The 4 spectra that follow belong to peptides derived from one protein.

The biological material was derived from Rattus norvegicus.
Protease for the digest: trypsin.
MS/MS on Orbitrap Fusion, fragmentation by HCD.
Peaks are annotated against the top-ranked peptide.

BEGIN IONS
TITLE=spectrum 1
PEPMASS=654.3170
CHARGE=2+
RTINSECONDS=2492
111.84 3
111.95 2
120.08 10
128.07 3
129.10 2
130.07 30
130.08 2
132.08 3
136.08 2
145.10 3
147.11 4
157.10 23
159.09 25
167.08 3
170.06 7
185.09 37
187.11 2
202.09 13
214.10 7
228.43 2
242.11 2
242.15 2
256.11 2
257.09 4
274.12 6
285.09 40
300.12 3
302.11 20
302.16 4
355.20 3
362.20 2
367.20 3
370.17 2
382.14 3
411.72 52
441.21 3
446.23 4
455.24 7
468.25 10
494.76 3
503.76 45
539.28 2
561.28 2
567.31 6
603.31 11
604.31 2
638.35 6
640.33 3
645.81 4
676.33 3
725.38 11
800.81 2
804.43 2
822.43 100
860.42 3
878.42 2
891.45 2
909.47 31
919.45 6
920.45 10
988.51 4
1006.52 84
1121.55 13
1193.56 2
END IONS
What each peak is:
147.11  y1
367.20  y3
468.25  y4
567.31  y5
638.35  y6
725.38  y7
822.43  y8
411.72  y8++
909.47  y9
455.24  y9++
1006.52  y10
503.76  y10++
1121.55  y11
561.28  y11++
302.11  b2
129.10  y1-H2O
804.43  y8-H2O
891.45  y9-H2O
446.23  y9-H2O++
988.51  y10-H2O
494.76  y10-H2O++
274.12  a2
645.81  p-NH3++
157.10  int PS-CO
167.08  int PS-H2O
185.09  int PS
300.12  int DPS
355.20  int PSAV
539.28  int PSPSAV
136.08  imm(Y)
159.09  imm(W)
Proposed peptide: WDPSPSAVTGYK
Est. probability: 99%

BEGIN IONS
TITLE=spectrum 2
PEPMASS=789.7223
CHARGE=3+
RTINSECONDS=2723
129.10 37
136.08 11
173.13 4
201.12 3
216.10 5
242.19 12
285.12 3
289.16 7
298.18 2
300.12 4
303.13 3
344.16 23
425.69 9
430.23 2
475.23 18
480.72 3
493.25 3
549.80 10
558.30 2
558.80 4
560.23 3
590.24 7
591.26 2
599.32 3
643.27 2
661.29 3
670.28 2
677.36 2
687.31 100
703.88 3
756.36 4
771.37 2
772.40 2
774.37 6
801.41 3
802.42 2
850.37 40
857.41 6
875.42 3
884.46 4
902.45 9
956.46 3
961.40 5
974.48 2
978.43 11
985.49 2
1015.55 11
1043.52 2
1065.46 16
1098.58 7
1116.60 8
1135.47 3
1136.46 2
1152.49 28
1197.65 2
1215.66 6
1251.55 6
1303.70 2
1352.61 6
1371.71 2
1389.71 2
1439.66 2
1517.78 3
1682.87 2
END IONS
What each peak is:
289.16  y3
475.23  y5
687.31  y7
344.16  y7++
850.37  y8
425.69  y8++
978.43  y9
1065.46  y10
1152.49  y11
1251.55  y12
1352.61  y13
242.19  b2
801.41  b7
902.45  b8
1015.55  b9
1116.60  b10
558.80  b10++
1215.66  b11
1389.71  b13
1517.78  b14
670.28  y7-NH3
961.40  y9-NH3
480.72  y9-H2O++
1135.47  y11-NH3
884.46  b8-H2O
1098.58  b10-H2O
549.80  b10-H2O++
1197.65  b11-H2O
599.32  b11-H2O++
1371.71  b13-H2O
173.13  int TV-CO
201.12  int TV
216.10  int SQ
285.12  int SSQ-H2O
300.12  int PDS
303.13  int SSQ
560.23  int PDSPY
136.08  imm(Y)
Proposed peptide: LKPDSPYTITVSSQYPDGEGGR
Est. probability: 98%

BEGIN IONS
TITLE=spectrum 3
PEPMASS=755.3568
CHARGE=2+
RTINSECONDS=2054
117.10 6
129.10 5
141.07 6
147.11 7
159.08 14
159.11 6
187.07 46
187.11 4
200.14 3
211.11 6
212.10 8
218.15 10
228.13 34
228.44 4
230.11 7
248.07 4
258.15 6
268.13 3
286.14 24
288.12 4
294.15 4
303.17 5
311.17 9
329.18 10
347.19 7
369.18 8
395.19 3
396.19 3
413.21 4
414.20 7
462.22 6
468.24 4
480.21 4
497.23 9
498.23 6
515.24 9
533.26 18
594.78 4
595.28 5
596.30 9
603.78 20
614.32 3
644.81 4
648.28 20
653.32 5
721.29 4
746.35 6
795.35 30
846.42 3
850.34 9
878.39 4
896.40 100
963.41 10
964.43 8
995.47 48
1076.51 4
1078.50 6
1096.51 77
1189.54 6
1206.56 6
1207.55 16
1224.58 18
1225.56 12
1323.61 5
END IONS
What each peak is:
147.11  y1
218.15  y2
347.19  y3
462.22  y4
533.26  y5
648.28  y6
795.35  y7
896.40  y8
995.47  y9
1096.51  y10
1224.58  y11
187.07  b2
286.14  b3
414.20  b4
515.24  b5
614.32  b6
129.10  y1-H2O
200.14  y2-H2O
329.18  y3-H2O
878.39  y8-H2O
1078.50  y10-H2O
1206.56  y11-H2O
1207.55  y11-NH3
603.78  y11-H2O++
653.32  y12-H2O++
268.13  b3-H2O
396.19  b4-H2O
497.23  b5-H2O
596.30  b6-H2O
159.08  a2
258.15  a3
746.35  p-H2O++
212.10  int QT-H2O
228.13  int VQ
230.11  int QT
Proposed peptide: GEVQTVTFDADEAK
Est. probability: 99%

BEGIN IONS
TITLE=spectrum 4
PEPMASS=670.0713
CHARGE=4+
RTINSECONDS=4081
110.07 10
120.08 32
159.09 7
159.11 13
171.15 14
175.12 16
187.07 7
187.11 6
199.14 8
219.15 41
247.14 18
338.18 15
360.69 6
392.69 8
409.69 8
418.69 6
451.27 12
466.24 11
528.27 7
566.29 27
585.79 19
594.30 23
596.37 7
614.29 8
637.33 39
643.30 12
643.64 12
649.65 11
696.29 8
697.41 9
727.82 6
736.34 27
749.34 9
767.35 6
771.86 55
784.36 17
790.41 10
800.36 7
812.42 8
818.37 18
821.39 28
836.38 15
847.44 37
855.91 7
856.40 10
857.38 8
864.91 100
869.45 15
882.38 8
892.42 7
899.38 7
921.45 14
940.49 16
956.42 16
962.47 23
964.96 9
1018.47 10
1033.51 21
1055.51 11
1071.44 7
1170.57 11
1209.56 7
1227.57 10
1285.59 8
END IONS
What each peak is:
175.12  y1
338.18  y2
466.24  y3
594.30  y4
790.41  y6
847.44  y7
962.47  y8
1033.51  y9
1170.57  y10
585.79  y10++
1285.59  y11
643.30  y11++
736.34  y12++
771.86  y13++
821.39  y14++
864.91  y15++
921.45  y16++
964.96  y17++
643.64  y17+++
247.14  b2
749.34  b7
836.38  b8
727.82  y12-NH3++
855.91  y15-H2O++
856.40  y15-NH3++
818.37  b8-H2O
1018.47  b10-H2O
219.15  a2
159.11  int SV-CO
187.07  int GE
187.11  int SV
110.07  imm(H)
120.08  imm(F)
159.09  imm(W)
Proposed peptide: VFGETTNSLSVAWDHADGPVQQYR
Est. probability: 99%

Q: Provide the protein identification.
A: Collagen type XII alpha 1 chain (Col12a1, A0A0G2KAJ7).